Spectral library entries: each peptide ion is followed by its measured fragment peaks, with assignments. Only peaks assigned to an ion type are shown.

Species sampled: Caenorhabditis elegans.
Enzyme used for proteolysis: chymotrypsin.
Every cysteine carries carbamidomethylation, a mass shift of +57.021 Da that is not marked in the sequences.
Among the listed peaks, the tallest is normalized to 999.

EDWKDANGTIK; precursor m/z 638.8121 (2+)
	129.10 = 529 y1-H2O
	130.09 = 159 y1-NH3
	147.11 = 278 y1
	159.09 = 844 imm(W)
	217.08 = 99 a2
	227.07 = 76 b2-H2O
	245.08 = 99 b2
	260.20 = 171 y2
	315.18 = 86 internal-WK
	361.25 = 49 y3
	418.27 = 99 y4
	532.31 = 101 y5
	603.35 = 297 y6
	656.27 = 120 b5-H2O
	700.36 = 165 y7-H2O
	718.37 = 999 y7
	727.31 = 52 b6-H2O
	828.46 = 56 y8-H2O
	846.47 = 592 y8
	1015.53 = 59 y9-NH3
	1032.55 = 295 y9
	1147.58 = 67 y10
Posterior probability: 99%

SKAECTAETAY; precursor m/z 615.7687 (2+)
	136.08 = 510 imm(Y)
	182.08 = 999 y1
	216.13 = 124 b2
	253.12 = 253 y2
	284.12 = 118 internal-TAE-H2O
	302.13 = 105 internal-TAE
	416.21 = 94 b4
	576.25 = 100 b5
	677.29 = 183 b6
	748.33 = 214 b7
	877.37 = 162 b8
	960.41 = 87 b9-H2O
	978.42 = 126 b9
Posterior probability: 99%

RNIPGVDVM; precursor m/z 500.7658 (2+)
	104.05 = 31 imm(M)
	150.06 = 145 y1
	155.08 = 19 internal-PG
	187.11 = 62 internal-VD-CO
	215.10 = 30 internal-VD
	249.13 = 39 y2
	254.13 = 14 b2-NH3
	254.15 = 18 internal-PGV
	271.15 = 36 b2
	356.24 = 122 a3
	369.18 = 140 internal-PGVD
	384.24 = 146 b3
	468.25 = 11 internal-PGVDV
	538.31 = 137 b5
	609.38 = 84 a6
	617.30 = 12 y6
	637.38 = 68 b6
	735.38 = 46 b7-NH3
	752.40 = 999 b7
	823.48 = 16 a8
	851.47 = 37 b8
Posterior probability: 99%

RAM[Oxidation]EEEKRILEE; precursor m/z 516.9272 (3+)
	130.05 = 533 y1-H2O
	148.06 = 999 y1
	259.09 = 574 y2-H2O
	504.23 = 538 b4
	569.27 = 409 b5-CH4SO
	659.37 = 275 y5
	698.31 = 298 b6-CH4SO
	787.47 = 298 y6
	982.51 = 520 b8-CH4SO
	1046.51 = 367 b8
	1208.67 = 414 b10-CH4SO
	1244.68 = 301 a10
	1272.68 = 369 b10
	1337.72 = 975 b11-CH4SO
	1401.72 = 458 b11
Posterior probability: 99%